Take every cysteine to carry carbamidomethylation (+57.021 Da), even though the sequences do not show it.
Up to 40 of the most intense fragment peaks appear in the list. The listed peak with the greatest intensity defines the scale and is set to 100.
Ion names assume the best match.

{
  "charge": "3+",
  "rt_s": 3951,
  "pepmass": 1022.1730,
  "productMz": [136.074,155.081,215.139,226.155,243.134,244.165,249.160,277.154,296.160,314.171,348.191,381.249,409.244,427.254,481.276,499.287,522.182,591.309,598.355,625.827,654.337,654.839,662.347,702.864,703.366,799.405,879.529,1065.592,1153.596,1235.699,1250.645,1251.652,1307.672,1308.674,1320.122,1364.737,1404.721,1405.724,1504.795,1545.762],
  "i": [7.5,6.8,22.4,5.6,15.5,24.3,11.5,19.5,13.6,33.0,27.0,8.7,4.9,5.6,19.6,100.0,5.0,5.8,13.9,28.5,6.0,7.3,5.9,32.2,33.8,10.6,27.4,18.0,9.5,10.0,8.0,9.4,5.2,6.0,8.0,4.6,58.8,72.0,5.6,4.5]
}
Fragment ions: 591.309 = y5, 296.160 = y5²⁺, 662.347 = y6, 799.405 = y7, 1153.596 = y11, 1250.645 = y12, 625.827 = y12²⁺, 1307.672 = y13, 654.337 = y13²⁺, 1404.721 = y14, 702.864 = y14²⁺, 243.134 = b2, 314.171 = b3, 427.254 = b4, 409.244 = b4-H2O, 215.139 = a2, 522.182 = int(YQDD), 136.074 = imm. Y, 654.839 = y13²⁺ iso1, 703.366 = y14²⁺ iso1, 1251.652 = y12 iso1, 1308.674 = y13 iso1, 1405.724 = y14 iso1
Proposed sequence: EIAIYQDDLEGDAQVPGPPTGVHASEISR
Estimated probability: 90%
Modified residues: none
Elemental formula: C132H206N36O48
Calculated monoisotopic mass: 3063.4785 Da
Mass error: +6.1 ppm
Explained intensity: 56%
Bonds covered: 10 of 28
Protein match: Myomesin-2 (MYOM2, P54296)
Looks chimeric with: IYAMNSEGLGEPALVPGTPK [z=2] - 244.165 = y2, 277.154 = b2, 348.191 = b3, 499.287 = y5, 598.355 = y6, 879.529 = y9, 1065.592 = y11, 1235.699 = y13, 1364.737 = y14, 1545.762 = b15

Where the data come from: The sample material stems from Homo sapiens. Experimental condition: clinical group: histologically normal; time: adult; material: heart; extract: SDS-PAGE gel protein fractionation; method: gel fractionation, LTQ Orbitrap Elite; fraction: 07. Enzymatic digestion was performed using trypsin. MS/MS fragmentation: HCD.